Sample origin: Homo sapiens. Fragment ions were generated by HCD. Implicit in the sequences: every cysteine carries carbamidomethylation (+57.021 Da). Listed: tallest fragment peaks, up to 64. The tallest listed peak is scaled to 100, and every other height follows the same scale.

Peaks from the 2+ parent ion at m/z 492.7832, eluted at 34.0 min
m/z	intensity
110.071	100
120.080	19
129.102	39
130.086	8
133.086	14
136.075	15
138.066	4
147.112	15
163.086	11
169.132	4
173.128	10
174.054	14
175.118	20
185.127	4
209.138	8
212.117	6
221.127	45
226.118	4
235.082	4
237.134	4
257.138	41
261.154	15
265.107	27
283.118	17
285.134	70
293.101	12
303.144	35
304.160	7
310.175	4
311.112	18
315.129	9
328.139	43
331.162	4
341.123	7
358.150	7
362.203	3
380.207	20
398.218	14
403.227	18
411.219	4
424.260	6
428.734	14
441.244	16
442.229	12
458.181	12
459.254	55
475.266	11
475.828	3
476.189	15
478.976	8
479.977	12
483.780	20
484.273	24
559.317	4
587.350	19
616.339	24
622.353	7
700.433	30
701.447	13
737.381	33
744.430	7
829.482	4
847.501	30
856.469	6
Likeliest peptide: HFIKPTNK
Estimated probability: 99%
PTMs: none | Elemental formula: C46H73N13O11 | Monoisotopic mass: 983.5553 Da | Share of listed intensity explained: 54% | Residues whose order the peaks leave open: none
Matched peaks:
147.112	y(1)+
261.154	y(2)+
362.203	y(3)+
459.254	y(4)+
587.350	y(5)+
700.433	y(6)+
847.501	y(7)+
285.134	b(2)+
398.218	b(3)+
129.102	y(1)-H2O+
130.086	y(1)-NH3+
441.244	y(4)-H2O+
442.229	y(4)-NH3+
221.127	y(4)-H2O++
829.482	y(7)-H2O+
380.207	b(3)-H2O+
411.219	b(7)-NH3++
257.138	a(2)+
483.780	parent-H2O++
484.273	parent-NH3++
110.071	imm. H
120.080	imm. F